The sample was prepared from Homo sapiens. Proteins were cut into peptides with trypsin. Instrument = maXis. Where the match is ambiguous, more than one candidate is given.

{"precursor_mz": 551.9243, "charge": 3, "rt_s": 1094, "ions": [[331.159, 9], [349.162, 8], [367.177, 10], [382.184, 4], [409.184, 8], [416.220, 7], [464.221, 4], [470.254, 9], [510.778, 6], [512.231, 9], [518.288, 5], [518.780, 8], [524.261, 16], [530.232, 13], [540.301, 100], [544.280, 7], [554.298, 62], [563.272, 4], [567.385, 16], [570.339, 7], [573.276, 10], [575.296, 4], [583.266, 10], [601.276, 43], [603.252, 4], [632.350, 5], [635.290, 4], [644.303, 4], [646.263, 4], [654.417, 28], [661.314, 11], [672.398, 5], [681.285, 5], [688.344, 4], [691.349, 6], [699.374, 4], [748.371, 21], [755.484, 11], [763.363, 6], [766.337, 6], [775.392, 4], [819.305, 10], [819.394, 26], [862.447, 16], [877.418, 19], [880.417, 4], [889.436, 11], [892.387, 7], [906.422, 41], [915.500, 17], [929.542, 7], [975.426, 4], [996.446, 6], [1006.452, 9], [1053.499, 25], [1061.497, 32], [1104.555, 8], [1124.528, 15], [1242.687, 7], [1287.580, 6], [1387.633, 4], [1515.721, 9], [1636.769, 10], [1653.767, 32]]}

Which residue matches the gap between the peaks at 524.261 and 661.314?
Measured gap 137.053 versus residue mass 137.059: a match to histidine (H).

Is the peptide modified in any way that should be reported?
No, nothing to report.

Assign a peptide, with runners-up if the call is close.
- HGATYAFSGTHYWR (confident, 99%)

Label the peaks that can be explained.
b6 = 601.276, y7 = 906.422, parent = 1653.767, y6 = 819.394, y8 = 1053.499, y3 = 524.261, y9 = 1124.528, b5 = 530.232, y4 = 661.314, b4 = 367.177, a6 = 573.276, b6-H2O = 583.266, y4(2+) = 331.159, b5-H2O = 512.231, b8-H2O(2+) = 409.184, b4-H2O = 349.162, b9 = 892.387, y10 = 1287.580, y10(2+) = 644.303, y10-H2O(2+) = 635.290, b10-H2O = 975.426

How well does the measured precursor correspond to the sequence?
Error in ppm: +1.6 (calculated m/z 551.9234).

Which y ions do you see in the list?
y3, y4, y6, y7, y8, y9 and y10.

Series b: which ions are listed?
b4, b5, b6 and b9.